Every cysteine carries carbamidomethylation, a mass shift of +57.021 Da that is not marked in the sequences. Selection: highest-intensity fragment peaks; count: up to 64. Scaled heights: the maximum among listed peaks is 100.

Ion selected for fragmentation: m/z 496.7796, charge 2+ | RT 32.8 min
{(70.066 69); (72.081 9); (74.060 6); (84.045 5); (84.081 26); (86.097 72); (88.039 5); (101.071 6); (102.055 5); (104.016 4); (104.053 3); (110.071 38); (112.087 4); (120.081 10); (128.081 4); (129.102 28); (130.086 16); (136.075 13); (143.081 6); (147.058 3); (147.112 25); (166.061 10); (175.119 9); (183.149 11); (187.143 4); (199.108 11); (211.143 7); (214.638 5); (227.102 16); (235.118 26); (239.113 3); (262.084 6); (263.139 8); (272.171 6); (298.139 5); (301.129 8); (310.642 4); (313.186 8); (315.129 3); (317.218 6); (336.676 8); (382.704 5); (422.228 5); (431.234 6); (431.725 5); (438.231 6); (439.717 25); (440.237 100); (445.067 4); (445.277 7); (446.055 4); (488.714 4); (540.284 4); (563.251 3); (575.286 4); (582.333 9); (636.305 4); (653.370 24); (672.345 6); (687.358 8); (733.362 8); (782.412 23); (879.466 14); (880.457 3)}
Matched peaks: 147.112 is y1, 317.218 is y3, 445.277 is y4, 582.333 is y5, 653.370 is y6, 782.412 is y7, 879.466 is y8, 440.237 is y8^2, 211.143 is b2, 733.362 is b7, 129.102 is y1-18, 130.086 is y1-17, 382.704 is y7-18^2, 431.234 is y8-18^2, 431.725 is y8-17^2, 183.149 is a2, 199.108 is internal PE-28, 227.102 is internal PE, 298.139 is internal PEA, 70.066 is immonium P, 84.045 is immonium E-18, 84.081 is immonium K-17, 86.097 is immonium L/I, 101.071 is immonium Q, 102.055 is immonium E, 110.071 is immonium H
Possible identities: {"LPEAHQGLK": "confident, 99%"}
Modifications: none
Formula: C44H73N13O13
Precursor mass error: -0.4 ppm
Intensity explained: 68%
Bonds covered: 8 of 8
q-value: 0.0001
Protein match: Nucleolar complex protein 2 homolog (Noc2l, Q9WV70)
Precursor neutral mass: 991.545 Da
Order not shown by the fragments: none

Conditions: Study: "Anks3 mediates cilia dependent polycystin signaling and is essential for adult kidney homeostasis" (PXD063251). The sample was taken from Mus musculus. Sample details: strain: Pkd1 flox/flox; Pax8rtTA; TetOCre; material: primary kidney cell culture; extract: anti-Anks3 immunoprecipitate, 75 kDa gel band. Proteins were digested with trypsin. Instrument used: Q Exactive Plus.